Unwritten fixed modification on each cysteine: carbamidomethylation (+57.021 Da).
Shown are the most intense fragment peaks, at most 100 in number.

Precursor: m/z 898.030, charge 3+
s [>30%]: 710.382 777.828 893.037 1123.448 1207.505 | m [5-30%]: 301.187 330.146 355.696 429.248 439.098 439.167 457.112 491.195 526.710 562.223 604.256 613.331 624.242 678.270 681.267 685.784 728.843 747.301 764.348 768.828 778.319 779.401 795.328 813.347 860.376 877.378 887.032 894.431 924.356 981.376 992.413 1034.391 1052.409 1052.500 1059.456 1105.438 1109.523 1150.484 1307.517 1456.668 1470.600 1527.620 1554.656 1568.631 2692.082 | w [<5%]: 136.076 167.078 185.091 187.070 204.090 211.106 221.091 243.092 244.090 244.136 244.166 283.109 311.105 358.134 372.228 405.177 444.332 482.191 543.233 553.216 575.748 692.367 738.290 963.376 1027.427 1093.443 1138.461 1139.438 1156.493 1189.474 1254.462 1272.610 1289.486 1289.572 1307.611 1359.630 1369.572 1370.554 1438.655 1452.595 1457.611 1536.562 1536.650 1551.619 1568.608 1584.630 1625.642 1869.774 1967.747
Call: MYQGGAGGAAGGAPSY[+79.9663]GGDDDAAPSGAGPK with an M+2 precursor
ID confidence: 15%
Next best: MYQGGAGGAAGGAPS[+79.9663]YGGDDDAAPSGAGPK with an M+2 precursor, probability 15%; MY[+79.9663]QGGAGGAAGGAPSYGGDDDAAPSGAGPK with an M+2 precursor, probability 10%
The peaks do not settle the modification site.
Fragment assignments (first sequence): 244.166 y2 | 301.187 y3 | 372.228 y4 | 429.248 y5 | 613.331 y7 | 136.076 Y immonium

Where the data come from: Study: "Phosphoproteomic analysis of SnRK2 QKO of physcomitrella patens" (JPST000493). The peptides come from proteins digested with trypsin. The instrument in this experiment was TripleTOF 5600.